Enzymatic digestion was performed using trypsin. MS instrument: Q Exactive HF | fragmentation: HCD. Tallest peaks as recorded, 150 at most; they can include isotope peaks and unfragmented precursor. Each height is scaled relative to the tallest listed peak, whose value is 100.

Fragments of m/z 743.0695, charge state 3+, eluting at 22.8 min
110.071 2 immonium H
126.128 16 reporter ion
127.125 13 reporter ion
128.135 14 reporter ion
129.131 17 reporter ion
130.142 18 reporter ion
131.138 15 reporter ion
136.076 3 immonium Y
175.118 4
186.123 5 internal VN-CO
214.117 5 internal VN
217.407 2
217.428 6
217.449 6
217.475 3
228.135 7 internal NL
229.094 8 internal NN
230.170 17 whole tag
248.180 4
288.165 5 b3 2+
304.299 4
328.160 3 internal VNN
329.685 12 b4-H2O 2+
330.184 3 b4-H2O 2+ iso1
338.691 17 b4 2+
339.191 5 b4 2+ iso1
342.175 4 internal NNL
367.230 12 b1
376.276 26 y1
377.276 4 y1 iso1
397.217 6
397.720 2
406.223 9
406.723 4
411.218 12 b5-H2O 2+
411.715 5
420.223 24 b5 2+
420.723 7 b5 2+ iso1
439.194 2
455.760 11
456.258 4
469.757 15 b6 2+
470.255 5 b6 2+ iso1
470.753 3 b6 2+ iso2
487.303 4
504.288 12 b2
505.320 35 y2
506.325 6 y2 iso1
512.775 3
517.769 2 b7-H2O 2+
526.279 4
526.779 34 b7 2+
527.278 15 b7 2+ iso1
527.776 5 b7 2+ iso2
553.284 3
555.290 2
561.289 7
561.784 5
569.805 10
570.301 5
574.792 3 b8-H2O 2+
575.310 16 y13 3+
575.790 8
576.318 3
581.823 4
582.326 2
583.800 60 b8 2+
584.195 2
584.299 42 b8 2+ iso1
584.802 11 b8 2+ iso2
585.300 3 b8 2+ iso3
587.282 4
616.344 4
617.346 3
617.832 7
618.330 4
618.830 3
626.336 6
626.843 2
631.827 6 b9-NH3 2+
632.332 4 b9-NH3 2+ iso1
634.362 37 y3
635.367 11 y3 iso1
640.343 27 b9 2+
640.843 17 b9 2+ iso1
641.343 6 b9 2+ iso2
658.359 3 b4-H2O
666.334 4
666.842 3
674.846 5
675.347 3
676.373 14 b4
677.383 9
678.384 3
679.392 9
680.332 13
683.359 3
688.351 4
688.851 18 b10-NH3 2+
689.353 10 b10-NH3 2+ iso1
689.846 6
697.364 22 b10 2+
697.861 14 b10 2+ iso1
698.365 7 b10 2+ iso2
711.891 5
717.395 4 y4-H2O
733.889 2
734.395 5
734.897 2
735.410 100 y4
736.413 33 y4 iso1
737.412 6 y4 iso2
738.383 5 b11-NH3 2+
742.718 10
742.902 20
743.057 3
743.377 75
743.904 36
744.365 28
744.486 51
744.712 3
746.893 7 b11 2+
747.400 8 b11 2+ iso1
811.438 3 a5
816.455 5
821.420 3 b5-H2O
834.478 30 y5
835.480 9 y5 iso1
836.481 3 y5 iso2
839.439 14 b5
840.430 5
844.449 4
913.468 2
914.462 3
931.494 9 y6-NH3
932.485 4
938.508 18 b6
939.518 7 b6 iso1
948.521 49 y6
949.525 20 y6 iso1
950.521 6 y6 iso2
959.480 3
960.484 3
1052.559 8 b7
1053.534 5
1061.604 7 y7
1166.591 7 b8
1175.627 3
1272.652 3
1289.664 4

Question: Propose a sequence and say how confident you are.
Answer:
* (tmt)-HHATYVNNLNVTEEK(tmt)	very strong, 99%